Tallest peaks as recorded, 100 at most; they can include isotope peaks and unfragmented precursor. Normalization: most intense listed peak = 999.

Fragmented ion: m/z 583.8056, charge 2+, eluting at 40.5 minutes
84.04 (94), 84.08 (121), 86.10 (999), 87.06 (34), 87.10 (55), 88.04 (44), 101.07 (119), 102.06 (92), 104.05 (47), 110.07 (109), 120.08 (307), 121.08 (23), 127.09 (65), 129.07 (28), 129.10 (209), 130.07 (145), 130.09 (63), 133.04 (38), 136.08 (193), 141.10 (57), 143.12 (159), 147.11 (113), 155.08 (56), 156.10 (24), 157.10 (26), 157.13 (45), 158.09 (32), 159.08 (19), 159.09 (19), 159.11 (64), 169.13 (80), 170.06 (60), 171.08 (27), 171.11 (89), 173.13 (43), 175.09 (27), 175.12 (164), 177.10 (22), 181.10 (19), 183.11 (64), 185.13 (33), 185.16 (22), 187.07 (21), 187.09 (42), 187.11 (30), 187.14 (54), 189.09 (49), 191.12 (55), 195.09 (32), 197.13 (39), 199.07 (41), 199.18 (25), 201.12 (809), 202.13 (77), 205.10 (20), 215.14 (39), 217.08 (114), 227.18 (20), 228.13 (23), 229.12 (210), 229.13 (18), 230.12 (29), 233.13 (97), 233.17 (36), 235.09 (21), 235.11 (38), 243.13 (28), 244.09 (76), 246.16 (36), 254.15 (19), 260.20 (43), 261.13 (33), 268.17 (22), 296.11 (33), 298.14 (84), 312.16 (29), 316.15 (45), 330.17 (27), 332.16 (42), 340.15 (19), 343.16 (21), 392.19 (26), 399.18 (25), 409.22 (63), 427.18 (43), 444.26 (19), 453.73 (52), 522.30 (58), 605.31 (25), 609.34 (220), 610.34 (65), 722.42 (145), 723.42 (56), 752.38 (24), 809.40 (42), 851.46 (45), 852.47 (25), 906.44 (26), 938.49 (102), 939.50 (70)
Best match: DLSELSIYAR, probability 0.99
PTMs: none; Calculated monoisotopic mass: 1165.5979 Da; Intensity explained: 56%; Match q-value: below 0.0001; Taxon: Aliivibrio salmonicida; Measured neutral mass: 1165.597 Da
Explained peaks:
immonium E-H2O 84.04
immonium L/I 86.10
immonium L/I M+1 87.10
a1 88.04
immonium E 102.06
immonium Y 136.08
y1-NH3 158.09
y1 175.12
int(SE-CO) 189.09
int(SE-H2O) 199.07
a2 201.12
a2 M+1 202.13
int(EL-CO) 215.14
int(SE) 217.08
b2 229.12
y2-NH3 229.13
b2 M+1 230.12
int(YA) 235.11
int(EL) 243.13
y2 246.16
b3-H2O 298.14
int(LSE-H2O) 312.16
b3 316.15
int(LSE) 330.17
y3-NH3 392.19
y3 409.22
b4-H2O 427.18
y4 522.30
y5 609.34
y5 M+1 610.34
y6 722.42
y6 M+1 723.42
y7 851.46
y7 M+1 852.47
y8 938.49
y8 M+1 939.50

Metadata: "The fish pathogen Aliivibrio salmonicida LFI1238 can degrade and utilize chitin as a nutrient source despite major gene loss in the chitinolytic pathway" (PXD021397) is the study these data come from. Sample species: Aliivibrio salmonicida LFI1238. The sample: strain: LFI1238; medium: minimal medium with 1% beta-chitin as sole carbon source; time: mid-exponential phase. Proteins were subjected to digestion with trypsin. Note that the data were acquired on Q Exactive with HCD fragmentation.